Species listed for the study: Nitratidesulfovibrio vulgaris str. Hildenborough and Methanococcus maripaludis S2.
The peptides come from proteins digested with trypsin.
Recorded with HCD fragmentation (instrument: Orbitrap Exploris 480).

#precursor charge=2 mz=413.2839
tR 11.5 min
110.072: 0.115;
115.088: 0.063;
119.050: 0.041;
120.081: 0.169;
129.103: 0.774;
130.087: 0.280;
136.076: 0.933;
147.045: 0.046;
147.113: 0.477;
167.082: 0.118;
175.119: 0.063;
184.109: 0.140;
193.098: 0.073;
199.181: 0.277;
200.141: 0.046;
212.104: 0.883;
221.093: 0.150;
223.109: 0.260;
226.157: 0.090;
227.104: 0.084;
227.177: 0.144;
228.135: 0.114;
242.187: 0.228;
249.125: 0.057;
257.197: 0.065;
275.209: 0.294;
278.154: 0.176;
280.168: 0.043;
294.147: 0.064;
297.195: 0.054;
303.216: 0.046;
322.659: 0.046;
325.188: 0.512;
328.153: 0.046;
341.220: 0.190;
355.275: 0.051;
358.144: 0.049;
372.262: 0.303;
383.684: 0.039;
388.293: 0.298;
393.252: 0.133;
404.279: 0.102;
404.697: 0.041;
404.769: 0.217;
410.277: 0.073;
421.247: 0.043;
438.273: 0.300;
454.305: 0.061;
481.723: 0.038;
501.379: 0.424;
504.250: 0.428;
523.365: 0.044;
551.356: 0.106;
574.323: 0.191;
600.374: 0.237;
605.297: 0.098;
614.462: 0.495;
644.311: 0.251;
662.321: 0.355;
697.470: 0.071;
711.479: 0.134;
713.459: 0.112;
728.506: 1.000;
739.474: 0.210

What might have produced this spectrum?
PNIILKK
Confidence: 0.99

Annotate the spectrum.
129.103: y1-H2O, 130.087: y1-NH3, 147.113: y1, 184.109: a2, 199.181: int. II-CO, 200.141: int. NI-CO, 212.104: b2, 227.177: int. II, 228.135: int. NI, 242.187: int. LK, 257.197: y2-H2O, 275.209: y2, 297.195: a3, 325.188: b3, 341.220: int. NII, 355.275: int. ILK, 388.293: y3, 404.279: precursor-H2O²⁺, 404.769: precursor-NH3²⁺, 410.277: a4, 421.247: b4-NH3, 438.273: b4, 454.305: int. NIIL, 501.379: y4, 523.365: a5, 551.356: b5, 614.462: y5, 711.479: y6-NH3, 728.506: y6

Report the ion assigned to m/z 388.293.
The ion observed at m/z 388.293 is y3. It represents the last 3 residues (LKK), charge 1+.

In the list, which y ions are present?
y1, y2, y3, y4, y5 and y6.

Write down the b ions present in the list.
b2, b3, b4 and b5.